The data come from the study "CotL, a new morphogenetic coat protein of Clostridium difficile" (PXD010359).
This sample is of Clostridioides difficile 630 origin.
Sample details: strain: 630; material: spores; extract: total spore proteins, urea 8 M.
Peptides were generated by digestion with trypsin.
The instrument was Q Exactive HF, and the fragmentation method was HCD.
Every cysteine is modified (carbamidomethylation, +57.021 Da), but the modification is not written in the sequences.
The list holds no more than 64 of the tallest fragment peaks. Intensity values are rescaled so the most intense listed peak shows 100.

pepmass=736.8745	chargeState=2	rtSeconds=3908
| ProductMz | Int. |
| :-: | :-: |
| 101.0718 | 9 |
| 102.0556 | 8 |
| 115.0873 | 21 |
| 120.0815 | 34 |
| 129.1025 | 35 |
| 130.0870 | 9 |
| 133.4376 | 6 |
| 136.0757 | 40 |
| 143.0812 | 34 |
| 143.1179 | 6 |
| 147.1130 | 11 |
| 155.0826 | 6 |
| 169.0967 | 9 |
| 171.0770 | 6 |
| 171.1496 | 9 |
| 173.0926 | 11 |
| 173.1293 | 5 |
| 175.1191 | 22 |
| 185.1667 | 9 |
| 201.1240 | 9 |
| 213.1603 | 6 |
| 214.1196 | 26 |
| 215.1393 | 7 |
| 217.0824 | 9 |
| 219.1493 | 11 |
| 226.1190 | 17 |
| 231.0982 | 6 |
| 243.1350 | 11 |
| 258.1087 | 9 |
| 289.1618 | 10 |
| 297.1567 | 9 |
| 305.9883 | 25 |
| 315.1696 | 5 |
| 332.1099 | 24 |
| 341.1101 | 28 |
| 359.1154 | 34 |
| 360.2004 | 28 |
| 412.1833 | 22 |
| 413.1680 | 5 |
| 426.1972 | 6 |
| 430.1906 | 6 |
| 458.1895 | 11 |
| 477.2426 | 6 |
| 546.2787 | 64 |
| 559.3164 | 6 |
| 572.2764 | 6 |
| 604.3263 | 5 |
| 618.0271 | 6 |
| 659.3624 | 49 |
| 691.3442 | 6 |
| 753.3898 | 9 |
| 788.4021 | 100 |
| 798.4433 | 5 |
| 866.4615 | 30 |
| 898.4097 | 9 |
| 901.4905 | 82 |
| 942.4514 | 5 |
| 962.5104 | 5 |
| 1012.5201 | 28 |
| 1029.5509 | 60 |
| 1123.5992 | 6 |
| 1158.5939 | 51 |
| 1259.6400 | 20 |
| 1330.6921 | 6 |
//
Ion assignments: 175.1191 (y1), 289.1618 (y2), 360.2004 (y3), 546.2787 (y4), 659.3624 (y5), 788.4021 (y6), 901.4905 (y7), 1029.5509 (y8), 1158.5939 (y9), 1259.6400 (y10), 1330.6921 (y11), 143.0812 (b2), 214.1196 (b3), 315.1696 (b4), 572.2764 (b6), 1012.5201 (y8-NH3), 297.1567 (b4-H2O), 426.1972 (b5-H2O), 115.0873 (a2), 155.0826 (internal AT-H2O), 173.0926 (internal AT), 215.1393 (internal LE-CO), 231.0982 (internal TE), 243.1350 (internal LE), 258.1087 (internal EQ), 430.1906 (internal ATEQ), 101.0718 (imm Q), 102.0556 (imm E)
Candidates, best first: {"AAATEQLEIWANR": "90%"}
Calculated monoisotopic mass: 1471.7419 Da | Precursor error: -5.1 ppm | Share of listed intensity explained: 59% | Backbone bonds with an ion: 11 of 12 | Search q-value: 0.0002 | From protein: Signal recognition particle receptor FtsY (ftsY, Q18BB1) | Position in protein: 265-277 | Order not shown by the fragments: none